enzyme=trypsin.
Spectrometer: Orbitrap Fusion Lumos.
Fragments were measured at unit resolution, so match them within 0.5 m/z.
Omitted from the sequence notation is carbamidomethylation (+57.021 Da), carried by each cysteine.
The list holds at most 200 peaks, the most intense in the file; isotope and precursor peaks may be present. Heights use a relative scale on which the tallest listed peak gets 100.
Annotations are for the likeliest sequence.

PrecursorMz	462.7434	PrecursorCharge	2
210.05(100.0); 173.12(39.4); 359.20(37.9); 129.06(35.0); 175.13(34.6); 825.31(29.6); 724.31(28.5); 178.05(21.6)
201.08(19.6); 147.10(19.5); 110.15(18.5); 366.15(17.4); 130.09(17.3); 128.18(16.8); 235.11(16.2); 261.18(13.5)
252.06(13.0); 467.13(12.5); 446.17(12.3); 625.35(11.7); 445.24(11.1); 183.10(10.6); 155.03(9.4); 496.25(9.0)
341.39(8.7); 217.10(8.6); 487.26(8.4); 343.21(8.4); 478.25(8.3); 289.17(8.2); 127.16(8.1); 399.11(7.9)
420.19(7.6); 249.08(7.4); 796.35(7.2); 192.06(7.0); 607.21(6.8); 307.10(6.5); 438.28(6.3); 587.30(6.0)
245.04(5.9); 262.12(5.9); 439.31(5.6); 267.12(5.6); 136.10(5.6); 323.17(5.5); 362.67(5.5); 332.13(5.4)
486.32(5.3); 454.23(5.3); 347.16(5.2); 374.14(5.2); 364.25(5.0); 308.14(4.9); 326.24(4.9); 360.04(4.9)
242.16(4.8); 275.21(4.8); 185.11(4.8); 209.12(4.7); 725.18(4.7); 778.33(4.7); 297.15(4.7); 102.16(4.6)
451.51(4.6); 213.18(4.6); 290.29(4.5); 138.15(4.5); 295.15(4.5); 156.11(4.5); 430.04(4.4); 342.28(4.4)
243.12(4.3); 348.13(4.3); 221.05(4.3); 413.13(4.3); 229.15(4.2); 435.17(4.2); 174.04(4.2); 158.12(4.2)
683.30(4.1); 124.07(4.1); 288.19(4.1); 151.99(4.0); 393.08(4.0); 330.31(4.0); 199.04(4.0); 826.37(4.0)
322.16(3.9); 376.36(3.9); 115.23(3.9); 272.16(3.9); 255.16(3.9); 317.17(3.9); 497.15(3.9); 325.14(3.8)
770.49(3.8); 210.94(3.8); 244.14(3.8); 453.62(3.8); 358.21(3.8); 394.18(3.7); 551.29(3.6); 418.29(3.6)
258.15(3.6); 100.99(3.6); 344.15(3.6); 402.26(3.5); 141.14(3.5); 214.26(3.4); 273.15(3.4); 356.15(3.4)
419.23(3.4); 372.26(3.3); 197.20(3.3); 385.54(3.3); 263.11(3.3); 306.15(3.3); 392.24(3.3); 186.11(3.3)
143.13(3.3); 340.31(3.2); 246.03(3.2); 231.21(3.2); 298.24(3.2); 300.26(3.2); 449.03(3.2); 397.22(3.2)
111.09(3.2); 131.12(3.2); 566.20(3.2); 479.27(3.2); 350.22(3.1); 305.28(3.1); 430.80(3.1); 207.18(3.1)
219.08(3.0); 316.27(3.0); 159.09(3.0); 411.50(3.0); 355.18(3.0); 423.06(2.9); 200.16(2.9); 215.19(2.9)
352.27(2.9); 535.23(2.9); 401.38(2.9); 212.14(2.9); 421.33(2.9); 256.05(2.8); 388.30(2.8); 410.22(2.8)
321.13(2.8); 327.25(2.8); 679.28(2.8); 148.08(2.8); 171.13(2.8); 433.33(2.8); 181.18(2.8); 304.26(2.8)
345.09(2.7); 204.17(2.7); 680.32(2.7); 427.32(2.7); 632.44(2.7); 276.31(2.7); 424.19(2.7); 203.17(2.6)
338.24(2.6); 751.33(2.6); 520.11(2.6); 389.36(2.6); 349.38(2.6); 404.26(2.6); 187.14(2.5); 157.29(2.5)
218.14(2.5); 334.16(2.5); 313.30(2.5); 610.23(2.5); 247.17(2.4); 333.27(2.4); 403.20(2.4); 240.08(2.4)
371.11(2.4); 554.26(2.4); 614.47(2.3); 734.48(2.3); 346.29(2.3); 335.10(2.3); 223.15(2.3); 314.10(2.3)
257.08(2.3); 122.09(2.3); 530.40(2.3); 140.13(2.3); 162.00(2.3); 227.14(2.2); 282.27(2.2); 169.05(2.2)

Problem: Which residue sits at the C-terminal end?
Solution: Lysine, written K.

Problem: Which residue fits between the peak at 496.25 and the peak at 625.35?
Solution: The interval measures 129.10 and matches glutamate (E), residue mass 129.04.

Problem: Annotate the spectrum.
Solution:
- 147.10: y1
- 359.20: y3
- 496.25: y4
- 625.35: y5
- 724.31: y6
- 825.31: y7
- 201.08: b2
- 778.33: b7
- 129.06: y1-H2O
- 478.25: y4-H2O
- 183.10: b2-H2O
- 173.12: a2
- 110.15: H immonium
- 360.04: y3 13C
- 497.15: y4 13C
- 725.18: y6 13C
- 826.37: y7 13C

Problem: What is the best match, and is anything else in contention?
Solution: VTVEHPDK (0.99)

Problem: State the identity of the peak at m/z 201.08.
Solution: For m/z 201.08, the assignment is b2: the first 2 residues (VT), charge 1+.

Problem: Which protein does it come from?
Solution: Maltose/maltodextrin-binding periplasmic protein (malE, P0AEX9, Escherichia coli), residues 61 to 68.